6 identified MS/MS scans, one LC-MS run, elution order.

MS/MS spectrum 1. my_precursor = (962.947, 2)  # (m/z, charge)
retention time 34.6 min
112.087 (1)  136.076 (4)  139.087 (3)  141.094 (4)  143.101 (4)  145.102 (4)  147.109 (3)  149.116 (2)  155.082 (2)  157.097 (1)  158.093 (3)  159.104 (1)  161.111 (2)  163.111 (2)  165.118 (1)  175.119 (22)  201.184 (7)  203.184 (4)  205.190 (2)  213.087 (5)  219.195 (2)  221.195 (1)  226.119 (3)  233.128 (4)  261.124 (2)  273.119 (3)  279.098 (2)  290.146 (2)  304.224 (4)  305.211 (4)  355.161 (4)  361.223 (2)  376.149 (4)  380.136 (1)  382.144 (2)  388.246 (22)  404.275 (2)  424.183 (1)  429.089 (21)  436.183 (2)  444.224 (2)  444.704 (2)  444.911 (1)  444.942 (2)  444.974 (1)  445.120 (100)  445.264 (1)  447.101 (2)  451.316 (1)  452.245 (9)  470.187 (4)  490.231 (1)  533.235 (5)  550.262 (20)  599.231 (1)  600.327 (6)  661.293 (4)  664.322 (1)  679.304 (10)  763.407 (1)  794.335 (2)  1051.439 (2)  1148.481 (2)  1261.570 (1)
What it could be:
  [iTRAQ8plex]-M[Oxidation]PDLPGAEDEPYDR - 0.99
Precursor neutral mass: 1923.879 Da
Assigned peaks:
* 175.119 = y1
* 290.146 = y2
* 550.262 = y4
* 679.304 = y5
* 794.335 = y6
* 1051.439 = y9
* 1148.481 = y10
* 1261.570 = y11
* 452.245 = b1
* 664.322 = b3
* 158.093 = y1-NH3
* 273.119 = y2-NH3
* 436.183 = y3-NH3
* 533.235 = y4-NH3
* 661.293 = y5-H2O
* 600.327 = b3-CH4SO
* 226.119 = internal PGA
* 355.161 = internal PGAE
* 376.149 = internal PYD
* 470.187 = internal PGAED
* 599.231 = internal PGAEDE
* 112.087 = R-NH3 immonium
* 136.076 = Y immonium
* 305.211 = tag ion

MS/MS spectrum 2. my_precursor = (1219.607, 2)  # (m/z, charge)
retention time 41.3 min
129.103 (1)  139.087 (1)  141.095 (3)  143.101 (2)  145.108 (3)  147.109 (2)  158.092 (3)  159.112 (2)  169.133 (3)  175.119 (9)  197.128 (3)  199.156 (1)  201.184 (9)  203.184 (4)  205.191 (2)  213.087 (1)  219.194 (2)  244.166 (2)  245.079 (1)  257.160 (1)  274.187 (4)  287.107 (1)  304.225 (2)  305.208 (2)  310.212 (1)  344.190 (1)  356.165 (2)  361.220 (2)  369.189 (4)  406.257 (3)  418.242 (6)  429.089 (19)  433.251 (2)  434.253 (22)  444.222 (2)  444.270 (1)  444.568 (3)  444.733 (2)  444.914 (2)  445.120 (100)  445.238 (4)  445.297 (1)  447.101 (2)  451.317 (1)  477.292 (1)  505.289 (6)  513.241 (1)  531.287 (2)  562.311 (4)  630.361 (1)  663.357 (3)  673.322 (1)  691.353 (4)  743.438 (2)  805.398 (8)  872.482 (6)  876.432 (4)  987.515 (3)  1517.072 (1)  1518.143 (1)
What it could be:
  [iTRAQ8plex]-EAGENAPVLSDDELVSM[Oxidation]SVR - 0.90
Precursor neutral mass: 2437.199 Da
Assigned peaks:
* 175.119 = y1
* 274.187 = y2
* 361.220 = y3
* 434.253 = b1
* 505.289 = b2
* 562.311 = b3
* 691.353 = b4
* 805.398 = b5
* 876.432 = b6
* 158.092 = y1-NH3
* 257.160 = y2-NH3
* 344.190 = y3-NH3
* 531.287 = y5-CH4SO
* 630.361 = y6-CH4SO
* 743.438 = y7-CH4SO
* 872.482 = y8-CH4SO
* 987.515 = y9-CH4SO
* 406.257 = a1
* 477.292 = a2
* 663.357 = a4
* 310.212 = internal PVL
* 305.208 = tag ion

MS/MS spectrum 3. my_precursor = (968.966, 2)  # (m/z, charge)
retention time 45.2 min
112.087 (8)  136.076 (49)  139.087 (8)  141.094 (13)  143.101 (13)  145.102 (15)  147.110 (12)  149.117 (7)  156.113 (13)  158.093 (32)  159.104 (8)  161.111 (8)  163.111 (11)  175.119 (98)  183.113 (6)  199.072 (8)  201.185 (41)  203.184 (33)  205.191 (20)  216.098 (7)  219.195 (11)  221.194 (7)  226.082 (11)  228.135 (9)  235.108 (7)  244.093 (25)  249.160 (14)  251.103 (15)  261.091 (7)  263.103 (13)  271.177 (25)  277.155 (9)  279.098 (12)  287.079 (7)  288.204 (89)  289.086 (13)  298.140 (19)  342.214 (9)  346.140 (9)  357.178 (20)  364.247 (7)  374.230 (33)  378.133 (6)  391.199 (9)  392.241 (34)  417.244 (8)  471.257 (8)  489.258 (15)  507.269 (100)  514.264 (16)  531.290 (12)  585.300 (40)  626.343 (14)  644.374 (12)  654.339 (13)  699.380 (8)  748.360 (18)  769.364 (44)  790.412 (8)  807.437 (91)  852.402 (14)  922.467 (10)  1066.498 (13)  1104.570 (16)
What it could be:
  [iTRAQ8plex]-SDFDM[Oxidation]VDYLNELR - 0.99
Precursor neutral mass: 1935.917 Da
Assigned peaks:
* 175.119 = y1
* 288.204 = y2
* 417.244 = y3
* 531.290 = y4
* 644.374 = y5
* 807.437 = y6
* 922.467 = y7
* 392.241 = b1
* 507.269 = b2
* 654.339 = b3
* 769.364 = b4
* 158.093 = y1-NH3
* 271.177 = y2-NH3
* 514.264 = y4-NH3
* 790.412 = y6-NH3
* 1104.570 = y9-CH4SO
* 489.258 = b2-H2O
* 852.402 = b5-CH4SO
* 1066.498 = b7-CH4SO
* 364.247 = a1
* 626.343 = a3
* 216.098 = internal NE-CO
* 226.082 = internal NE-H2O
* 228.135 = internal LN
* 235.108 = internal DF-CO
* 244.093 = internal NE
* 249.160 = internal YL-CO
* 251.103 = internal DY-CO
* 263.103 = internal DF
* 277.155 = internal YL
* 279.098 = internal DY
* 357.178 = internal LNE
* 378.133 = internal DFD
* 391.199 = internal YLN
* 112.087 = R-NH3 immonium
* 136.076 = Y immonium

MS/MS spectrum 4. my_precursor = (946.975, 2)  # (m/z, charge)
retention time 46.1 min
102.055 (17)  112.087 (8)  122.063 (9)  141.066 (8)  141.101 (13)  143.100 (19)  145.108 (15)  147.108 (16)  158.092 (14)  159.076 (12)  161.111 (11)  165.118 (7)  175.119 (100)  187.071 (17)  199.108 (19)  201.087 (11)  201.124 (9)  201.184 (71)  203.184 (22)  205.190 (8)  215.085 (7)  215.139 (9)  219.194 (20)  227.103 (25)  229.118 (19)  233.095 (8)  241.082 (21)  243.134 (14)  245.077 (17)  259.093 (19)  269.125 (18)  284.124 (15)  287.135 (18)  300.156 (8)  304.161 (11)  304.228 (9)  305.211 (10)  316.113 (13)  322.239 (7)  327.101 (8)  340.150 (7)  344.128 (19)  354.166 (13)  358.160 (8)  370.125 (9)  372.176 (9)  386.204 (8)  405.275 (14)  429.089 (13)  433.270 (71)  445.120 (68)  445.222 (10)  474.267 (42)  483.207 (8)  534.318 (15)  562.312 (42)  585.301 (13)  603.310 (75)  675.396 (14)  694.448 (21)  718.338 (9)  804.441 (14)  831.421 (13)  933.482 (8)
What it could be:
  [iTRAQ8plex]-QELEEELDEAVER - 0.99
Precursor neutral mass: 1891.935 Da
Assigned peaks:
* 175.119 = y1
* 304.161 = y2
* 474.267 = y4
* 603.310 = y5
* 718.338 = y6
* 831.421 = y7
* 433.270 = b1
* 562.312 = b2
* 675.396 = b3
* 804.441 = b4
* 933.482 = b5
* 158.092 = y1-NH3
* 287.135 = y2-NH3
* 386.204 = y3-NH3
* 585.301 = y5-H2O
* 405.275 = a1
* 534.318 = a2
* 300.156 = internal EAV
* 316.113 = internal DEA
* 340.150 = internal ELD-H2O
* 354.166 = internal ELE-H2O
* 358.160 = internal ELD
* 372.176 = internal ELE
* 102.055 = E immonium
* 112.087 = R-NH3 immonium
* 305.211 = tag ion

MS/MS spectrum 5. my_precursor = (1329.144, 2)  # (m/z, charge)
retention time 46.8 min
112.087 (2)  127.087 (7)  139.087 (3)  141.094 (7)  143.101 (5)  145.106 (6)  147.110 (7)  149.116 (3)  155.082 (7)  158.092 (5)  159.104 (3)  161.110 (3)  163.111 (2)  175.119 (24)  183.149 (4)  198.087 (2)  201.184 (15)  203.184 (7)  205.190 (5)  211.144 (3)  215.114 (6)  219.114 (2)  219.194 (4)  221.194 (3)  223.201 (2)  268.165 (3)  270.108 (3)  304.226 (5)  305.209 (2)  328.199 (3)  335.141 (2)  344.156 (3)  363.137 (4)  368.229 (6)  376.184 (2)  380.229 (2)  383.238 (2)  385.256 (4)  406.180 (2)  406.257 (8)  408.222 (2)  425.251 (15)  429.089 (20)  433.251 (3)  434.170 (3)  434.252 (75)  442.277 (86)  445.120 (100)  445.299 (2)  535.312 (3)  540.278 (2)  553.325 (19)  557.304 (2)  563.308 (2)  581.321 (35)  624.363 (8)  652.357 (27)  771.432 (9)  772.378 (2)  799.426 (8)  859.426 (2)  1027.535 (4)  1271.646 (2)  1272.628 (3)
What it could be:
  [iTRAQ8plex]-EFAFLDM[Oxidation]PDGGQGISSQDGPLR - 0.99
Precursor neutral mass: 2656.273 Da
Assigned peaks:
* 175.119 = y1
* 385.256 = y3
* 442.277 = y4
* 557.304 = y5
* 859.426 = y8
* 434.252 = b1
* 581.321 = b2
* 652.357 = b3
* 799.426 = b4
* 1027.535 = b6
* 1271.646 = b8
* 158.092 = y1-NH3
* 368.229 = y3-NH3
* 425.251 = y4-NH3
* 540.278 = y5-NH3
* 563.308 = b2-H2O
* 406.257 = a1
* 553.325 = a2
* 624.363 = a3
* 771.432 = a4
* 127.087 = internal GP-CO
* 155.082 = internal GP
* 183.149 = internal PL-CO
* 211.144 = internal PL
* 219.114 = internal FA
* 268.165 = internal GPL
* 270.108 = internal PDG
* 376.184 = internal FLD
* 112.087 = R-NH3 immonium
* 305.209 = tag ion

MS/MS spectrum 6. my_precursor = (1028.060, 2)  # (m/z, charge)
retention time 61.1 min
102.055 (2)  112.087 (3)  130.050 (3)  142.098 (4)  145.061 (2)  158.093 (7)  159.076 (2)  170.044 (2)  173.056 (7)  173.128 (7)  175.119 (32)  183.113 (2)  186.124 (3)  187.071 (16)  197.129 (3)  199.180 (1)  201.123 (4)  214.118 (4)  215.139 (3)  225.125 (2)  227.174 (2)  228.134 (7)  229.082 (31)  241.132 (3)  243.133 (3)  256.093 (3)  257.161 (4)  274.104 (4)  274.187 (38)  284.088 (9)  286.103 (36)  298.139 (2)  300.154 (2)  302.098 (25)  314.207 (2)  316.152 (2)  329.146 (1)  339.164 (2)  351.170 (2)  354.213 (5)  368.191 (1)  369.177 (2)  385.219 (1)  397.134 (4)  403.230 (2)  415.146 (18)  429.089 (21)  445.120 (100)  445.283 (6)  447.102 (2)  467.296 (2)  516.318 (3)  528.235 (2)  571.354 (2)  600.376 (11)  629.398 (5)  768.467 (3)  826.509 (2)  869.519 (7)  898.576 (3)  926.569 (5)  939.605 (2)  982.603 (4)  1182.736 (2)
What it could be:
  [Acetyl]-ADGELNVDSLITRLLEVR - 0.99
Precursor neutral mass: 2054.105 Da
Assigned peaks:
* 175.119 = y1
* 274.187 = y2
* 403.230 = y3
* 516.318 = y4
* 629.398 = y5
* 600.376 = y10++
* 229.082 = b2
* 286.103 = b3
* 415.146 = b4
* 528.235 = b5
* 158.093 = y1-NH3
* 257.161 = y2-NH3
* 385.219 = y3-H2O
* 768.467 = y6-NH3
* 869.519 = y7-NH3
* 982.603 = y8-NH3
* 397.134 = b4-H2O
* 145.061 = internal DG-CO
* 159.076 = internal GE-CO
* 173.056 = internal DG
* 173.128 = internal SL-CO
* 183.113 = internal SL-H2O
* 186.124 = internal NV-CO
* 187.071 = internal GE
* 197.129 = internal IT-H2O
* 199.180 = internal LI-CO
* 201.123 = internal SL
* 214.118 = internal NV
* 215.139 = internal IT
* 225.125 = internal EL-H2O
* 227.174 = internal LI
* 228.134 = internal LN
* 243.133 = internal EL
* 284.088 = internal DGE-H2O
* 298.139 = internal DSL-H2O
* 300.154 = internal GEL
* 302.098 = internal DGE
* 314.207 = internal SLI
* 316.152 = internal DSL
* 329.146 = internal NVD
* 102.055 = E immonium
* 112.087 = R-NH3 immonium

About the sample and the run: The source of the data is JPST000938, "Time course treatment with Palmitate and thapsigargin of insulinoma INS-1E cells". Material from Rattus rattus was analysed. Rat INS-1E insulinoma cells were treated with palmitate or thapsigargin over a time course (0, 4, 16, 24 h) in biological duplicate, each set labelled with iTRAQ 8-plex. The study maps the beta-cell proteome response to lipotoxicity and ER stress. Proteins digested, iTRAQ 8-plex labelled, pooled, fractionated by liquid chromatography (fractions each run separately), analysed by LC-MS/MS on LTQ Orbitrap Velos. The proteins were cleaved with trypsin. Instrument: LTQ Orbitrap Velos; fragmentation: HCD.